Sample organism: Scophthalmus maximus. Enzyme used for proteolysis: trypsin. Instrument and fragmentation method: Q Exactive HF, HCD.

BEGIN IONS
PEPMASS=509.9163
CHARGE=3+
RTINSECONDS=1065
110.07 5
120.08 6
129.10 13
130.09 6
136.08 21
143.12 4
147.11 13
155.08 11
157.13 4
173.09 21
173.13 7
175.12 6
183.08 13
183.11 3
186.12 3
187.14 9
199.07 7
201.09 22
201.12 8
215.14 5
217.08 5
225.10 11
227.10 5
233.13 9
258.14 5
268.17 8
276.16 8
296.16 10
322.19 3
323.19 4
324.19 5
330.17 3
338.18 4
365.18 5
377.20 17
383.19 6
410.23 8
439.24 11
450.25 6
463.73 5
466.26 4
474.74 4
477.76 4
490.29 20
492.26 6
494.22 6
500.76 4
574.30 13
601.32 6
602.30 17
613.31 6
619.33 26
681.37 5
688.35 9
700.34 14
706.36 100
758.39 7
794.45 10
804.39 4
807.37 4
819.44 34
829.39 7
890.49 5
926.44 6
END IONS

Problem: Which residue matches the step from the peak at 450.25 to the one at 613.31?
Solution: For a gap of 163.06, the match is tyrosine (Y), with residue mass 163.06.

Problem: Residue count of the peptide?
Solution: 12 residues in total.

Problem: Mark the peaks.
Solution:
175.12 → y1 +R
450.25 → y3 +FQ
613.31 → y4 +Y
700.34 → y5 +S
829.39 → y6 +E
926.44 → y7 +P
463.73 → y7 2+
439.24 → b4
602.30 → b5 +Y
120.08 → imm(F)
136.08 → imm(Y)

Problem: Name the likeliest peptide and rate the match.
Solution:
1) RPANYPESYFQR | very strong
Likely co-fragmented peptide: EALSELTEK, 2+, precursor 510.27. Ions: y1 147.11, b2 201.09, y2 276.16, y3 377.20, y4 490.29, y5 619.33, y6 706.36, y7 819.44